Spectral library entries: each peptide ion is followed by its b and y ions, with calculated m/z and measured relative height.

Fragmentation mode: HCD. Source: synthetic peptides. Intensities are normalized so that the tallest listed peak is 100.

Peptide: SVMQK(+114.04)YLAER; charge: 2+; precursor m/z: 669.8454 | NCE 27
175.119 15 y1
187.108 26 b2
304.162 12 y2
318.148 4 b3
375.199 36 y3
446.207 4 b4
488.283 16 y4
511.275 14 y7^2
576.795 100 y8^2
626.329 6 y9^2
651.346 57 y5
688.345 9 b5
893.484 52 y6
964.492 10 b7
1021.543 40 y7
1152.583 46 y8

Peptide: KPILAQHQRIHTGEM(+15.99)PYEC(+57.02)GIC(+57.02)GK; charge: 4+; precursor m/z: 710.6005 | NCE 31
147.113 17 y1
204.134 40 y2
226.155 13 b2
339.239 12 b3
364.165 98 y3
452.323 10 b4
477.249 13 y4
534.270 40 y5
536.822 6 b9^2
537.302 71 b14^3
542.234 52 y9^2
586.314 90 b15^3
618.665 8 b16^3
661.894 33 b11^2
694.301 77 y6
712.418 11 b12^2
740.928 8 b13^2
823.344 100 y7
834.388 12 y21^3
872.082 5 y22^3
878.967 71 b15^2
904.433 29 y23^3
986.407 33 y8
1009.025 8 b17^2
1083.460 93 y9

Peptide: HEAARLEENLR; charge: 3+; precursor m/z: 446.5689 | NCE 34
175.119 15 y1
267.109 13 b2
283.146 3 b5^2
288.203 2 y2
338.146 2 b3
402.246 6 y3
404.209 2 b7^2
409.183 2 b4
465.262 2 y7^2
468.730 3 b8^2
500.780 4 y8^2
525.752 8 b9^2
531.289 7 y4
536.299 65 y9^2
582.294 2 b10^2
600.820 100 y10^2
660.331 5 y5
773.415 5 y6

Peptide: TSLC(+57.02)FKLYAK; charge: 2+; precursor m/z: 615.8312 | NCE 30
147.113 53 y1
189.087 42 b2
218.150 35 y2
302.171 9 b3
381.213 26 y3
462.202 9 b4
465.249 40 y7^2
494.297 24 y4
521.791 98 y8^2
565.307 70 y9^2
609.270 3 b5
622.392 23 y5
737.365 3 b6
769.461 59 y6
850.449 17 b7
929.491 100 y7
1013.512 15 b8
1042.575 46 y8
1084.550 18 b9
1129.607 5 y9

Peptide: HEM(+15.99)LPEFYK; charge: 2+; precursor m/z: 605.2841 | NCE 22
147.113 55 y1
267.109 100 b2
310.176 53 y2
377.165 4 b6^2
414.144 13 b3
450.700 8 b7^2
457.245 43 y3
527.228 39 b4
532.231 8 b8^2
536.755 14 y8^2
586.287 3 y4
683.340 42 y5
753.324 43 b6
796.424 15 y6
900.392 47 b7
943.459 56 y7
1063.455 39 b8
1072.502 43 y8

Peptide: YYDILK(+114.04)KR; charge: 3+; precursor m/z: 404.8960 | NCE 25
175.119 4 y1
303.214 4 y2
327.134 3 b2
329.722 9 y4^2
386.264 18 y5^2
442.161 1 b3
443.777 70 y6^2
525.309 100 y7^2
545.352 9 y3
658.436 13 y4
771.520 2 y5
886.547 1 y6

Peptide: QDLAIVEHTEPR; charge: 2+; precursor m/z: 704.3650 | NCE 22
244.093 25 b2
272.172 90 y2
357.177 26 b3
401.214 11 y3
428.214 35 b4
502.262 10 y4
526.280 24 y9^2
541.298 10 b5
582.822 60 y10^2
639.321 26 y5
768.363 45 y6
769.409 9 b7
867.432 100 y7
906.468 11 b8
980.516 34 y8
1051.553 45 y9
1136.558 42 b10
1164.637 12 y10

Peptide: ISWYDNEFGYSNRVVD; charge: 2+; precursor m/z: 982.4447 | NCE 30
201.123 7 b2
233.113 6 y2
387.203 14 b3
488.283 8 y4
550.266 5 b4
602.326 17 y5
665.293 9 b5
689.358 52 y6
852.421 24 y7
908.378 9 b7
909.442 100 y8
1056.511 78 y9
1185.553 25 y10
1299.596 37 y11
1414.623 49 y12
1577.687 19 y13

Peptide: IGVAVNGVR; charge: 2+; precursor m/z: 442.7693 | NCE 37
171.113 46 b2
175.119 40 y1
270.181 14 b3
274.187 3 y2
331.209 13 y3
341.218 3 b4
445.252 36 y4
544.320 46 y5
615.357 100 y6
714.426 21 y7
771.447 95 y8

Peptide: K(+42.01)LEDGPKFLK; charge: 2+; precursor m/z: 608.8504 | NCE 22
147.113 36 y1
260.197 19 y2
284.197 55 b2
407.265 20 y3
413.239 25 b3
467.256 6 y8^2
479.256 6 b8^2
523.798 2 y9^2
528.266 86 b4
535.798 10 b9^2
585.288 6 b5
632.413 8 y5
689.434 100 y6
804.461 32 y7
810.436 12 b7
933.504 89 y8
957.504 21 b8
1046.588 15 y9
1070.588 44 b9

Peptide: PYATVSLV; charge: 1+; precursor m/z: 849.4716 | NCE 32
118.086 2 y1
231.170 4 y2
261.123 62 b2
318.202 4 y3
332.160 100 b3
433.208 71 b4
532.277 17 b5
619.309 29 b6
732.393 6 b7